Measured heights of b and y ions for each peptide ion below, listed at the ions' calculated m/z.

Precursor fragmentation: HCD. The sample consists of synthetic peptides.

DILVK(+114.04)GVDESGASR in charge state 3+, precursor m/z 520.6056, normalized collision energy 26
175.119 2 y1
229.118 46 b2
239.124 3 y5++
262.151 4 y2
333.188 3 y3
342.202 27 b3
361.159 2 y7++
390.210 19 y4
441.271 5 b4
477.242 26 y5
560.273 90 y10++
606.284 13 y6
609.807 64 y11++
666.349 100 y12++
683.409 2 b5
721.311 30 y7
740.430 1 b6
820.380 4 y8
839.499 2 b7
877.401 43 y9
1119.539 7 y10

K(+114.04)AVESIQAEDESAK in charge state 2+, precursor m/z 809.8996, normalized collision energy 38
147.113 62 y1
218.150 37 y2
305.182 68 y3
314.182 57 b2
413.251 100 b3
434.225 67 y4
471.256 11 b8++
542.293 13 b4
549.251 67 y5
629.325 14 b5
678.294 52 y6
742.409 10 b6
749.331 92 y7
877.390 40 y8
990.474 25 y9
1077.506 60 y10
1206.548 54 y11
1305.617 59 y12
1376.654 22 y13

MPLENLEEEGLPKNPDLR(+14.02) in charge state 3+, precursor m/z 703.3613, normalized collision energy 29
189.135 9 y1
229.101 4 b2
302.219 100 y2
342.185 34 b3
427.248 54 y7++
471.227 10 b4
512.301 10 y9++
514.298 17 y4
576.822 4 y10++
585.270 3 b5
628.341 20 y5
641.344 16 y11++
698.354 4 b6
705.865 20 y12++
762.407 16 y13++
797.893 9 b14++
819.428 46 y14++
827.397 3 b7
853.489 73 y7
903.933 27 b16++
940.492 73 y16++
956.439 3 b8
989.018 74 y17++
1023.595 11 y9
1142.503 20 b10
1152.637 3 y10
1255.588 10 b11
1281.680 3 y11

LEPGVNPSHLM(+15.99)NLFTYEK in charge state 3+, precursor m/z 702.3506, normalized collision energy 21
243.134 38 b2
748.366 4 y12++
805.388 8 y13++
883.433 4 y15++
931.959 100 y16++

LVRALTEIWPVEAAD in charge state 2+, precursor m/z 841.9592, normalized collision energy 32
134.045 4 y1
205.082 12 y2
276.119 2 y3
392.240 1 b7++
405.162 5 y4
448.782 2 b8++
541.821 8 b9++
553.382 3 b5
590.348 13 b10++
601.283 25 y6
639.882 1 b11++
654.430 2 b6
704.403 2 b12++
739.922 1 b13++
783.472 24 b7
787.362 9 y7
896.556 44 b8
1082.636 100 b9
1278.757 10 b11
1407.799 6 b12
1478.837 1 b13

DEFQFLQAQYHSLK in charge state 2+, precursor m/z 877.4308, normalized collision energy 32
147.113 16 y1
245.077 100 b2
260.197 6 y2
347.229 20 y3
392.145 32 b3
484.288 26 y4
520.204 19 b4
647.351 17 y5
667.272 15 b5
775.410 9 y6
780.356 3 b6
846.447 23 y7
974.505 15 y8
1087.589 15 y9
1234.658 9 y10

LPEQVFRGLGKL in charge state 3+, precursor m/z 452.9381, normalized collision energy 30
132.102 11 y1
211.144 8 b2
260.197 5 y2
317.218 6 y3
340.187 2 b3
395.750 5 y7++
445.285 6 y8++
464.256 3 b8++
487.324 3 y5
509.314 21 y9++
549.309 2 b10++
573.835 43 y10++
613.356 8 b11++
622.362 100 y11++
643.425 3 y6
790.493 11 y7
889.562 11 y8
927.505 5 b8
1017.620 11 y9
1146.663 5 y10

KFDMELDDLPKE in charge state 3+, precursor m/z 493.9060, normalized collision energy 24
148.060 14 y1
187.108 2 y3++
243.650 2 y4++
276.155 6 y2
301.163 2 y5++
326.144 6 b5++
358.677 10 y6++
373.208 100 y3
382.686 3 b6++
391.198 8 b3
415.219 12 y7++
440.199 4 b7++
486.292 21 y4
497.713 4 b8++
522.238 24 b4
601.319 43 y5
651.281 91 b5
716.346 65 y6
764.365 22 b6
829.430 11 y7
879.392 8 b7
994.419 30 b8
1107.503 3 b9

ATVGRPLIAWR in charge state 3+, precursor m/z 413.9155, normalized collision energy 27
173.092 8 b2
175.119 3 y1
361.198 1 y2
378.232 1 y6++
432.235 5 y3
484.793 49 y8++
534.327 100 y9++
545.319 2 y4
584.851 24 y10++
695.420 1 b7
755.456 7 y6

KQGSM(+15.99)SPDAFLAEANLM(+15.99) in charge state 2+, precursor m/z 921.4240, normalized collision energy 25
166.053 46 y1
257.161 3 b2
279.137 96 y2
393.180 47 y3
401.214 4 b4
464.217 39 y4
533.237 5 b10++
548.250 9 b5
589.779 13 b11++
593.260 23 y5
625.298 21 b12++
635.282 19 b6
664.297 33 y6
689.819 41 b13++
725.338 34 b14++
777.381 18 y7
782.359 50 b15++
838.901 100 b16++
847.361 13 b8
918.399 23 b9
924.450 8 y8
995.487 2 y9
1065.467 37 b10
1178.551 49 b11
1207.566 6 y11
1249.588 36 b12
1378.631 23 b13
1449.668 14 b14
1563.711 7 b15